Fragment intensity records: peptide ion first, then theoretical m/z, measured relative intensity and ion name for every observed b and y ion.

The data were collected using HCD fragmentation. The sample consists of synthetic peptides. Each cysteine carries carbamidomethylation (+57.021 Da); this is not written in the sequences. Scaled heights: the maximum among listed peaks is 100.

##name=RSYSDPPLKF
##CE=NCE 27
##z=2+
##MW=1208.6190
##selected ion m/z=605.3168
166.086|1 (y(1))
294.181|9 (y(2))
353.661|4 (b(6)²⁺)
402.188|3 (b(7)²⁺)
504.318|2 (y(4))
522.777|1 (b(9)²⁺)
601.371|74 (y(5))
609.263|100 (b(5))
706.315|7 (b(6))
916.452|25 (b(8))

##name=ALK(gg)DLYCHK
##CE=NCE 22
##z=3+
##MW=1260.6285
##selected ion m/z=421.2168
147.113|5 (y(1))
185.128|12 (b(2))
222.605|2 (y(3)²⁺)
271.650|2 (b(4)²⁺)
284.172|4 (y(2))
304.136|8 (y(4)²⁺)
328.192|1 (b(5)²⁺)
360.679|35 (y(5)²⁺)
418.192|8 (y(6)²⁺)
427.266|3 (b(3))
444.202|26 (y(3))
539.261|100 (y(7)²⁺)
542.293|14 (b(4))
558.269|2 (b(8)²⁺)
595.803|32 (y(8)²⁺)
607.266|32 (y(4))
655.377|8 (b(5))
720.350|6 (y(5))
818.441|1 (b(6))
835.377|10 (y(6))

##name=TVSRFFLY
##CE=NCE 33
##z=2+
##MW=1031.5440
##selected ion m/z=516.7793
182.081|51 (y(1))
201.123|15 (b(2))
295.165|8 (y(2))
296.166|2 (b(5)²⁺)
369.700|1 (b(6)²⁺)
444.257|8 (b(4))
591.325|11 (b(5))
738.393|61 (b(6))
745.403|3 (y(5))
832.435|100 (y(6))
851.477|41 (b(7))
931.504|6 (y(7))

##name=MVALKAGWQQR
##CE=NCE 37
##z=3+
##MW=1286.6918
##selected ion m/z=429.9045
175.119|22 (y(1))
231.116|11 (b(2))
302.153|2 (b(3))
303.178|9 (y(2))
431.236|12 (y(3))
437.238|24 (y(7)²⁺)
493.780|3 (y(8)²⁺)
529.299|1 (y(9)²⁺)
617.315|10 (y(4))
674.337|57 (y(5))
745.374|100 (y(6))
873.469|27 (y(7))
986.553|5 (y(8))

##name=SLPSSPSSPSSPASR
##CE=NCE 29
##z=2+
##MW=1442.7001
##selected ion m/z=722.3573
175.119|1 (y(1))
201.123|4 (b(2))
351.182|2 (y(7)²⁺)
430.241|5 (y(4))
472.240|2 (b(5))
486.741|18 (y(10)²⁺)
517.273|2 (y(5))
530.257|13 (y(11)²⁺)
604.305|4 (y(6))
622.299|100 (y(13)²⁺)
701.358|31 (y(7))
788.390|7 (y(8))
875.422|8 (y(9))
972.474|66 (y(10))
1059.506|15 (y(11))
1146.539|11 (y(12))
1243.591|13 (y(13))

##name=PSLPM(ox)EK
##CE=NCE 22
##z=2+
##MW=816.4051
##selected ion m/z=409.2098
147.113|7 (y(1))
185.092|37 (b(2))
276.155|2 (y(2))
298.176|16 (b(3))
317.167|1 (y(5)²⁺)
423.191|3 (y(3))
520.244|92 (y(4))
542.264|1 (b(5))
633.328|50 (y(5))
671.307|4 (b(6))
720.360|100 (y(6))

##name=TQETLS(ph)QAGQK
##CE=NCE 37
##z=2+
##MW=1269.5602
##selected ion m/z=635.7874
147.113|30 (y(1))
230.114|100 (b(2))
332.193|31 (y(3))
359.156|12 (b(3))
403.230|39 (y(4))
531.289|10 (y(5))

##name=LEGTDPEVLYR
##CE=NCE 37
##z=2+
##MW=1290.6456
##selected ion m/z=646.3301
175.119|9 (y(1))
243.134|20 (b(2))
300.155|4 (b(3))
338.182|5 (y(2))
388.719|7 (y(6)²⁺)
451.266|8 (y(3))
550.335|14 (y(4))
679.377|5 (y(5))
776.430|100 (y(6))
891.457|7 (y(7))
992.505|3 (y(8))
1049.526|22 (y(9))
1178.569|4 (y(10))

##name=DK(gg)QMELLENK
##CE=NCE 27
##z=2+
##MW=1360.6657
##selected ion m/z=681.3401
147.113|14 (y(1))
261.156|68 (y(2))
358.172|47 (b(2))
390.198|49 (y(3))
486.231|39 (b(3))
503.282|49 (y(4))
616.366|37 (y(5))
617.271|15 (b(4))
623.827|39 (y(9)²⁺)
745.409|43 (y(6))
746.314|11 (b(5))
859.398|24 (b(6))
876.450|82 (y(7))
972.482|23 (b(7))
1004.508|100 (y(8))
1101.525|18 (b(8))
1215.567|5 (b(9))

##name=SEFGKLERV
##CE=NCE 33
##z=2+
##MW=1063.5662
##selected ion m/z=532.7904
217.082|69 (b(2))
274.187|11 (y(2))
322.708|9 (y(5)²⁺)
351.219|17 (y(6)²⁺)
364.150|5 (b(3))
403.230|16 (y(3))
421.172|3 (b(4))
424.753|90 (y(7)²⁺)
474.251|8 (b(8)²⁺)
489.274|9 (y(8)²⁺)
516.314|56 (y(4))
644.409|22 (y(5))
662.351|3 (b(6))
701.430|100 (y(6))
791.393|2 (b(7))
848.499|80 (y(7))
977.541|1 (y(8))

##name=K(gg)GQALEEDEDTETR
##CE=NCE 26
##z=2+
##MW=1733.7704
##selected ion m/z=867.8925
175.119|7 (y(1))
276.167|24 (y(2))
300.167|23 (b(2))
405.209|6 (y(3))
428.225|45 (b(3))
499.262|41 (b(4))
506.257|30 (y(4))
612.346|58 (b(5))
621.284|15 (y(5))
718.313|5 (y(12)²⁺)
741.389|33 (b(6))
750.326|24 (y(6))
865.353|36 (y(7))
870.432|17 (b(7))
985.458|14 (b(8))
994.396|61 (y(8))
1114.501|7 (b(9))
1123.439|100 (y(9))
1229.528|13 (b(10))
1236.523|72 (y(10))
1307.560|61 (y(11))
1330.576|3 (b(11))
1435.618|21 (y(12))
1459.618|8 (b(12))
1492.640|17 (y(13))